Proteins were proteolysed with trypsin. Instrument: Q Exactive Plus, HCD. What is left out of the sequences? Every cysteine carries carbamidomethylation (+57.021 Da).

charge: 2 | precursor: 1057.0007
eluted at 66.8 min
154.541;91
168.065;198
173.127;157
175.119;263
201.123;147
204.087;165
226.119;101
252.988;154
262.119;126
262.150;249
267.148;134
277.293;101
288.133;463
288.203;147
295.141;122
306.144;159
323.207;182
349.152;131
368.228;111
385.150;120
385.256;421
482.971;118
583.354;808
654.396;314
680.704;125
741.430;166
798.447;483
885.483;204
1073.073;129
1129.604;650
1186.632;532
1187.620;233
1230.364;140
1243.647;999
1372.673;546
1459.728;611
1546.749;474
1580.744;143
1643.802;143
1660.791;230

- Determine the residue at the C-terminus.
  R, arginine.

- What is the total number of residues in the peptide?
  Residue count: 21.

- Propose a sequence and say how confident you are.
  ASFFNSSEGGPFSGSAPTPLR
Confidence: 0.99
Other contenders: none in contention

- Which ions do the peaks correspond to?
  y1 (175.12) | y2 (288.20) | y3 (385.26) | y5 (583.35) | y6 (654.40) | y7 (741.43) | y8 (798.45) | y9 (885.48) | y11 (1129.60) | y12 (1186.63) | y13 (1243.65) | y14 (1372.67) | y15 (1459.73) | y16 (1546.75) | y17 (1660.79) | b3 (306.14) | y3-NH3 (368.23) | b3-H2O (288.13) | internal FN (262.12) | internal FNS (349.15)

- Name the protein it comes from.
  Transcription factor Gibbin (Ahdc1, Q6PAL7), residues 1031 to 1051.

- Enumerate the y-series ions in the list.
  y1, y2, y3, y5, y6, y7, y8, y9, y11, y12, y13, y14, y15, y16 and y17.

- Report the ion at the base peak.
  m/z 1243.647 is identified as y13, representing the last 13 residues (GGPFSGSAPTPLR), charge 1+.

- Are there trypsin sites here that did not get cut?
  No.